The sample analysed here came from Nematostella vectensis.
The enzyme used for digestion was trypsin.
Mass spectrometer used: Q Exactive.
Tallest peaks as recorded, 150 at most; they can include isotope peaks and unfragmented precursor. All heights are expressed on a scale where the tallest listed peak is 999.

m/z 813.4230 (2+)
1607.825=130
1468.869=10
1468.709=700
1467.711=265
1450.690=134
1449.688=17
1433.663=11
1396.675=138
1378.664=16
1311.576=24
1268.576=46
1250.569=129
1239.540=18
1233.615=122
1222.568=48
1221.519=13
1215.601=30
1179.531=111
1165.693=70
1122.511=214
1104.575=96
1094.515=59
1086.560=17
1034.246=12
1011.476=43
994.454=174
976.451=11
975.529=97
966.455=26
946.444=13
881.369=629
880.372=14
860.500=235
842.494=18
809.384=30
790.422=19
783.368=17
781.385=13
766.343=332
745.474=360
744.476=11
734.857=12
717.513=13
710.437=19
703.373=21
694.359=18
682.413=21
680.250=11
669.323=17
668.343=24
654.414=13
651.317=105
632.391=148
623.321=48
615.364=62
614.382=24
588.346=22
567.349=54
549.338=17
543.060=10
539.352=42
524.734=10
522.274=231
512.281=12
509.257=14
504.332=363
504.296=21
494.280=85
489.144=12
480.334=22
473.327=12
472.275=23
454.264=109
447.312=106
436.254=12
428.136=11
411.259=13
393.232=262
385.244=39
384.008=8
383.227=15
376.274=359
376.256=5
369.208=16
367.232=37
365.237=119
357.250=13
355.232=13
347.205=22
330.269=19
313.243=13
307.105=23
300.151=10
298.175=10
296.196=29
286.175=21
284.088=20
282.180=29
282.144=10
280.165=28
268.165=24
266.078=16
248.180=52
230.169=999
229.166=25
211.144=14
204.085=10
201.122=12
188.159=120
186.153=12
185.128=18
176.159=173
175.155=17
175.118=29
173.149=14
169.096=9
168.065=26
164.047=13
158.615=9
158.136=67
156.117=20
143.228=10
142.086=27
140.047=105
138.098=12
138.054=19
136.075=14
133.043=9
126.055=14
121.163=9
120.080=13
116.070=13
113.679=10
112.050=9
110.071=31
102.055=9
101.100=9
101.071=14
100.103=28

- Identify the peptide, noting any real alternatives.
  {"(tmt)-YEEDDLQGAK(tmt)": "99%"}

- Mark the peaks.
  376.274: y1+; 447.312: y2+; 504.332: y3+; 632.391: y4+; 745.474: y5+; 860.500: y6+; 975.529: y7+; 1104.575: y8+; 1233.615: y9+; 393.232: b1+; 522.274: b2+; 651.317: b3+; 766.343: b4+; 881.369: b5+; 994.454: b6+; 1122.511: b7+; 1179.531: b8+; 1250.569: b9+; 614.382: y4-H2O+; 615.364: y4-NH3+; 842.494: y6-H2O+; 1086.560: y8-H2O+; 1215.601: y9-H2O+; 976.451: b6-H2O+; 365.237: a1+; 494.280: a2+; 623.321: a3+; 966.455: a6+; 1094.515: a7+; 1222.568: a9+; 489.144: EEDD internal; 101.071: imm Q; 102.055: imm E; 136.075: imm Y; 230.169: whole tag

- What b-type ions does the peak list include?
  b1, b2, b3, b4, b5, b6, b7, b8 and b9.